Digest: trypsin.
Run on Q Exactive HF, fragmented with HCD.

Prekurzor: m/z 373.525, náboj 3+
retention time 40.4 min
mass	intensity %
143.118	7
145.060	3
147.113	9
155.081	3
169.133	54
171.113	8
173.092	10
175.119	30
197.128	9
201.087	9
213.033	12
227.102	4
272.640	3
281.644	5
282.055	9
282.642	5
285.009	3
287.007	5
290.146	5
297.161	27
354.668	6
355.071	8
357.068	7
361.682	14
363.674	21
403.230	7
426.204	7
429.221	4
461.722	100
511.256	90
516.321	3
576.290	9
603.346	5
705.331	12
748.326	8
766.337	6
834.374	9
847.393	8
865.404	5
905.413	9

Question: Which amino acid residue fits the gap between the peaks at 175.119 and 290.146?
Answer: Subtraction gives 115.027, which matches the residue mass of aspartate (D) (115.027).

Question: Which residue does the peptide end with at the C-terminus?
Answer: Arginine, written R.

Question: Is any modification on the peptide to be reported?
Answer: None.

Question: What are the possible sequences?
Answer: PVAEEFRDR
Confidence: 99%

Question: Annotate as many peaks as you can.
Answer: internal VA-CO 143.118, a2 169.133, internal VA 171.113, internal AE-CO 173.092, y1 175.119, b2 197.128, internal AE 201.087, y2 290.146, y4++ 297.161, y5++ 361.682, y6++ 426.204, y3-NH3 429.221, y7++ 461.722, y8++ 511.256, y4-NH3 576.290, y5-NH3 705.331, y6-NH3 834.374, y7-NH3 905.413

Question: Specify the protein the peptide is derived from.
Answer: Apolipoprotein A-I (Apoa1, Q00623), residues 166 to 174.

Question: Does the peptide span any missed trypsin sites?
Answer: 1: after R7.

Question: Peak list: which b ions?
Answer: b2.

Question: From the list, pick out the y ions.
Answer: y1, y2, y4, y5, y6, y7 and y8.